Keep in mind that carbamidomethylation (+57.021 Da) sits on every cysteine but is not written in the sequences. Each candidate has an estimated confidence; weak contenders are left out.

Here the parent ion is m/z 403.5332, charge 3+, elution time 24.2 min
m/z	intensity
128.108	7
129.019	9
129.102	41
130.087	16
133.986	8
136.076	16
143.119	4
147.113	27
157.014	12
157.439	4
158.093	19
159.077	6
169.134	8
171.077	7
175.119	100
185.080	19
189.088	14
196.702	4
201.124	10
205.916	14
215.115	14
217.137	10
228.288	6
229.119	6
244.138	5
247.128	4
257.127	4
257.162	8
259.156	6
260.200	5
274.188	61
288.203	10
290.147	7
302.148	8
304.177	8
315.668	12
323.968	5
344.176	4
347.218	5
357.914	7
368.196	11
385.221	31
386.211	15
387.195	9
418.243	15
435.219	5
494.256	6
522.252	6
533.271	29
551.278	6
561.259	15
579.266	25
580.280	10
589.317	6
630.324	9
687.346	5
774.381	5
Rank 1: RFMSGPDKDR (99%)
Modified residues: none
Share of listed intensity explained: 33%
Bond coverage: 8 of 9
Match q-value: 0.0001
Order taken from the database: R1-F2
Matched peaks:
y1	175.119
y2	290.147
y3	418.243
y4	533.271
y5	630.324
y5^2	315.668
y6	687.346
y6^2	344.176
y7	774.381
b2	304.177
b3	435.219
b4	522.252
y1-NH3	158.093
b5-H2O	561.259
a4	494.256

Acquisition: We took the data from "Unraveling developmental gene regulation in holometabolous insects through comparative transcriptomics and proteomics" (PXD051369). Sample species: Bombyx mori. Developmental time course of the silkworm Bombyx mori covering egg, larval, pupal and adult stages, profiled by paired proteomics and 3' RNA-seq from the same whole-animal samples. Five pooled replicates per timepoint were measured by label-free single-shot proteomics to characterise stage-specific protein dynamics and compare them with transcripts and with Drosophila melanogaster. Experimental condition: material: whole animal; time: egg, freshly laid (white); stage: egg. enzyme=trypsin. Mass spectrometer: Orbitrap Exploris 480. Fragmentation method: HCD.